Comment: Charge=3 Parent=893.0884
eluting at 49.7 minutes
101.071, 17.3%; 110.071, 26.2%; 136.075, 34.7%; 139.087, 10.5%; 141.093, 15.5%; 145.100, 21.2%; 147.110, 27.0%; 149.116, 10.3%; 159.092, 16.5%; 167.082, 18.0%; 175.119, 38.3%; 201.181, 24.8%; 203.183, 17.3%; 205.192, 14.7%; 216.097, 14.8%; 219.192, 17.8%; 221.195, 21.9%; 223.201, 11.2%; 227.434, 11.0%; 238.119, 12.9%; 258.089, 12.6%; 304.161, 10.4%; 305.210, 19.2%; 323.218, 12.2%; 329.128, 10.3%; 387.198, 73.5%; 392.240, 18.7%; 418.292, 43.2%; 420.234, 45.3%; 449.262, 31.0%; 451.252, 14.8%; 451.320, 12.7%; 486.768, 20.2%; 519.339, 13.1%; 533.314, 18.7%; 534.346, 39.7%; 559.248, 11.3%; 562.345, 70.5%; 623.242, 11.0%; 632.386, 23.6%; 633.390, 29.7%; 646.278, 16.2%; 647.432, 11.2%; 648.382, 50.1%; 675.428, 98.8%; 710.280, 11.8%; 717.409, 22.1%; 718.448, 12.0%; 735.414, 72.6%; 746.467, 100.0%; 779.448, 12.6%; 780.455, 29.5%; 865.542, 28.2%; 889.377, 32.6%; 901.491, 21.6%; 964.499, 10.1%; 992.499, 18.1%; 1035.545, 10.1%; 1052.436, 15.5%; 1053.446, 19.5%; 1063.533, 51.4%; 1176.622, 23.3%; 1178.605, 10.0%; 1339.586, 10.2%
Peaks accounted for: imm(Q) 101.071, imm(Y) 136.075, imm(W) 159.092, y1 175.119, y2 304.161, tag ion 305.210, int. PC[Carbamidomethyl]A 329.128, y3-64 387.198, b1 418.292, b2 519.339, y5-64 559.248, y5 623.242, y6-64 646.278, b3 648.382, y6 710.280, b4-18 717.409, b4 735.414, y8-64 889.377, a6 964.499, b6 992.499, a7 1035.545, y9-64 1052.436, y9-64+i 1053.446, b7 1063.533, b8 1176.622
Best candidate: [iTRAQ8plex]-LTESPC[Carbamidomethyl]ALVASQYGWSGN[Deamidated]M[Oxidation]ER
Est. probability: 95%
Chemical formula: C107[13C]7H177N30[15N]O39S2
Precursor error: -1.2 ppm
Intensity explained: 40%
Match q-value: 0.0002
Protein: Endoplasmin (HSP90B1, A0A452E1J7)
Protein's organism: Capra hircus
Measured neutral mass: 2676.243 Da
Order not shown by the fragments: P5-C6, V9-W15, G17-M19

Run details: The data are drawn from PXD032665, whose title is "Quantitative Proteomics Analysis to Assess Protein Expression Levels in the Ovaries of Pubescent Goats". The sample material stems from Capra hircus. Sample details: strain: Anhui white goat; material: ovary; itraq mix: prepubertal and pubertal ovaries. The protease used was trypsin. Instrument of acquisition: Q Exactive HF.